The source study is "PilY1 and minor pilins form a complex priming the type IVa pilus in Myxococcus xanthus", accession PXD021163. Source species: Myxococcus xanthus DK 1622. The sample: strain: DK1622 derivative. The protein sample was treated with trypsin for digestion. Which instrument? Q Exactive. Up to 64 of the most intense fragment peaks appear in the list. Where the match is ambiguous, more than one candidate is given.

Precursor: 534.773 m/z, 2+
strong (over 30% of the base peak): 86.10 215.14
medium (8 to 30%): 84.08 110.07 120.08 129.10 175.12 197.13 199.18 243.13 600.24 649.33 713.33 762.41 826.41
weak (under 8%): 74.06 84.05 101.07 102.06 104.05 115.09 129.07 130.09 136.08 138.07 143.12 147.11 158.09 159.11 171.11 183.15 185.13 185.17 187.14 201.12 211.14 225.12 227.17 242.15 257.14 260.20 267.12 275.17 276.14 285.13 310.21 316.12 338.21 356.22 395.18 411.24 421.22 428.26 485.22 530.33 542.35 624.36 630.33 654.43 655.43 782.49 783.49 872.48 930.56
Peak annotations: 175.12 is y1 | 485.22 is y3 | 600.24 is y4 | 713.33 is y5 | 826.41 is y6 | 243.13 is b2 | 356.22 is b3 | 158.09 is y1-NH3 | 421.22 is y3-CH4SO | 649.33 is y5-CH4SO | 762.41 is y6-CH4SO | 225.12 is b2-H2O | 338.21 is b3-H2O | 102.06 is a1 | 215.14 is a2 | 199.18 is int(LL-CO) | 227.17 is int(LL) | 84.05 is imm E-H2O | 86.10 is imm L/I | 104.05 is imm M | 136.08 is imm Y
Best candidate: ELLLDM(ox)YR
Certainty: near certain
PTMs: oxidation on M6
Monoisotopic mass: 1067.5321 Da
Backbone bonds with an ion: 5 of 7
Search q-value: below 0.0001
Protein: Pyruvate dehydrogenase E1 component subunit alpha (pdhA, Q1D8Y8)
Measured neutral mass: 1067.531 Da
Residues the ladder does not order: E1-L2, M6-Y7